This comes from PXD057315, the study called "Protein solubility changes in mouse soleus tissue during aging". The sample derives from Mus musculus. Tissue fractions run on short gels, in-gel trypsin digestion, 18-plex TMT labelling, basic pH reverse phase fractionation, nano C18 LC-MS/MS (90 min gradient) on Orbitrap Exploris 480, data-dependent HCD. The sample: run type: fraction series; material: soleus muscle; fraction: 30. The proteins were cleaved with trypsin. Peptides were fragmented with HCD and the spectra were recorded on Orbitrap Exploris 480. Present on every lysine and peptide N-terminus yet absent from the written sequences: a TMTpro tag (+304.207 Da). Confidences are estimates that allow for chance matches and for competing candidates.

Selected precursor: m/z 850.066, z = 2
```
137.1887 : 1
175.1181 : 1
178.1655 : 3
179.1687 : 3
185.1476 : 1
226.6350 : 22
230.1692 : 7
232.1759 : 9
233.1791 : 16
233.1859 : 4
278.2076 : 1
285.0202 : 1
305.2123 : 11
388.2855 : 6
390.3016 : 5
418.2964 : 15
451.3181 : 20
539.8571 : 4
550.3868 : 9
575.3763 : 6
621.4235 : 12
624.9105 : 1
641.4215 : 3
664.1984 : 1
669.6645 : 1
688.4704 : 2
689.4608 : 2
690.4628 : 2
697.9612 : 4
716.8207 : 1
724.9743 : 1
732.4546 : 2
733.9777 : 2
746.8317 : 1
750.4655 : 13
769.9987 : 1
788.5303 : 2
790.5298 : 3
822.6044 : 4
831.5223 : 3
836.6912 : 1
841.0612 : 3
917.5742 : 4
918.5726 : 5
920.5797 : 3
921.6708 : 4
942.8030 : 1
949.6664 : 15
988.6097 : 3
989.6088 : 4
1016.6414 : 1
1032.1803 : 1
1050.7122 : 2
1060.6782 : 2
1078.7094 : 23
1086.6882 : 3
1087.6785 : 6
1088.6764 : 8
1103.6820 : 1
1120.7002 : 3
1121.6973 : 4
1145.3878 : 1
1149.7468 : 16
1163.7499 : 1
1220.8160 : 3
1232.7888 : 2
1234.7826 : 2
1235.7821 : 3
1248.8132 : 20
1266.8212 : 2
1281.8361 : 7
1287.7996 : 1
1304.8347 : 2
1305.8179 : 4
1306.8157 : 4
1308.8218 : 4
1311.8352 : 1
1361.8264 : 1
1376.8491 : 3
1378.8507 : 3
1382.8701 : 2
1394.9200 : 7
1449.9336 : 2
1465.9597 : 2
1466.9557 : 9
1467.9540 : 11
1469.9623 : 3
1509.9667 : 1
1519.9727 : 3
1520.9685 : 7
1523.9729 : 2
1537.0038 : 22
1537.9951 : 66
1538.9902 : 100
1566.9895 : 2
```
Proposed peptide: LKVEAVK 75%
Observed mass: 1698.117 Da
What each peak is: y1+ = 451.3181, y2+ = 550.3868, y3+ = 621.4235, y4+ = 750.4655, y6+ = 1281.8361, y6++ = 641.4215, b1+ = 418.2964, b3+ = 949.6664, b4+ = 1078.7094, b4++ = 539.8571, b5+ = 1149.7468, b5++ = 575.3763, b6+ = 1248.8132, b6++ = 624.9105, y4-H2O+ = 732.4546, y5-H2O+ = 831.5223, a1+ = 390.3016, a2+ = 822.6044, a3+ = 921.6708, a4+ = 1050.7122, a6+ = 1220.8160, precursor-H2O++ = 841.0612, tag ion = 305.2123